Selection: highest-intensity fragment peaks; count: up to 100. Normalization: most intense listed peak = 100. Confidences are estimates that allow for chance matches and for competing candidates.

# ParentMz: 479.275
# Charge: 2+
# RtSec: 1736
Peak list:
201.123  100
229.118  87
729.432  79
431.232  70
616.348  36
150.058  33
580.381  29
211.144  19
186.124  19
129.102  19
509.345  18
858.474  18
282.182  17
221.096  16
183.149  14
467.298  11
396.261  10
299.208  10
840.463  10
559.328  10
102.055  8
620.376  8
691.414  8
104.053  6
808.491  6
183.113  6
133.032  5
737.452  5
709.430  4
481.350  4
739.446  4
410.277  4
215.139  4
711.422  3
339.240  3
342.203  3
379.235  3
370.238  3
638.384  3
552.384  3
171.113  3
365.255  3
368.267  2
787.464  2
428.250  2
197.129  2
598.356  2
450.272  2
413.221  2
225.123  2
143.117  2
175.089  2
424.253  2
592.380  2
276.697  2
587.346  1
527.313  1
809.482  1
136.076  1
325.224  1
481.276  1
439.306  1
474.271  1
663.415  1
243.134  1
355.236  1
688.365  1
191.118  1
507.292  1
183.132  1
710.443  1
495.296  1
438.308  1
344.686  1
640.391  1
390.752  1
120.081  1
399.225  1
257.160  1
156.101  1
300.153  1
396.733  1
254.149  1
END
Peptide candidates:
  VELGKPIAM | 99%
Modified residues: none
Backbone bonds with an ion: 7 of 8
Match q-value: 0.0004
Protein: Elongation factor Tu (tuf, A0A0D8FWX0)
Cleavage: one end was not made by the enzyme
Stretches of unproven order: P6-I7
Peak labels: imm E (102.06), imm M (104.05), internal-LG-28 (143.12), y1 (150.06), internal-LG (171.11), internal-PI-28 (183.15), internal-GK (186.12), a2 (201.12), internal-PI (211.14), internal-EL-28 (215.14), y2 (221.10), internal-EL-18 (225.12), b2 (229.12), internal-EL (243.13), internal-PIA (282.18), internal-LGK (299.21), internal-ELG (300.15), internal-KPI (339.24), b3 (342.20), internal-LGKP (396.26), b4 (399.23), internal-KPIA (410.28), y4-18 (413.22), internal-ELGK (428.25), y4 (431.23), b5 (527.31), y5 (559.33), y6 (616.35), y7 (729.43), b7 (737.45), b8 (808.49), y8-18 (840.46), y8 (858.47)

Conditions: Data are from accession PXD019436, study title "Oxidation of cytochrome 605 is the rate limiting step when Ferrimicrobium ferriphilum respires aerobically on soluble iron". The sample was taken from Ferrimicrobium acidiphilum DSM 19497. Experimental condition: strain: DSM 19497; material: cells. Proteins were digested with trypsin. Note that the data were acquired on Orbitrap Fusion with HCD fragmentation.